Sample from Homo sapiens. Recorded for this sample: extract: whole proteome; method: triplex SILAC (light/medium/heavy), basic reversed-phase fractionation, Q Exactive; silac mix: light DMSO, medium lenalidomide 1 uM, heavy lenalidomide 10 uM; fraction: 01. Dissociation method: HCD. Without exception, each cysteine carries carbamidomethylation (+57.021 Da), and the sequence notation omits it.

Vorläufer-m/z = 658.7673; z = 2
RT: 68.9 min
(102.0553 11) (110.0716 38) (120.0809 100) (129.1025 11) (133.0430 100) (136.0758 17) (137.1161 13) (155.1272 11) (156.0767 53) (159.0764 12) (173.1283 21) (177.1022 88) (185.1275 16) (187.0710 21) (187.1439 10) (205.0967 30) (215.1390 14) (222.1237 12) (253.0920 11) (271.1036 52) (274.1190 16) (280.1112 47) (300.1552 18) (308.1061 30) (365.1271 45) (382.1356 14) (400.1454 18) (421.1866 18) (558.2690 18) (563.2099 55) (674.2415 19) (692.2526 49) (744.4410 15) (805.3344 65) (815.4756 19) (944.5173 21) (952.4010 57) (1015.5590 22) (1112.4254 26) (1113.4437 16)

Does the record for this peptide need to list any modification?
Negative.

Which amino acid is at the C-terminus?
Histidine, H.

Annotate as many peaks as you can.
{"imm(C(cam))": 133.0430, "imm(F)": 120.0809, "a2": 177.1022, "y6": 805.3344, "y7": 952.4010, "y4": 563.2099, "y1": 156.0767, "y2": 271.1036, "y5": 692.2526, "int(FC-28)": 280.1112, "b3": 365.1271, "imm(H)": 110.0716, "b2": 205.0967, "int(FC)": 308.1061, "y8": 1112.4254, "y5-18": 674.2415, "y3": 400.1454, "int(CFL)": 421.1866, "imm(Y)": 136.0758, "y3-18": 382.1356, "imm(E)": 102.0553, "y2-18": 253.0920}

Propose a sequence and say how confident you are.
GFCFLEYEDH - confident

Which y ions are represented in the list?
y1, y2, y3, y4, y5, y6, y7 and y8.

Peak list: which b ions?
b2 and b3.

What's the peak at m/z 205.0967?
Peak at m/z 205.0967, assigned b2: the first 2 residues (GF), charge 1+.

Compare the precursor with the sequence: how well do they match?
The error is +1.6 ppm, given a calculated m/z of 658.7662.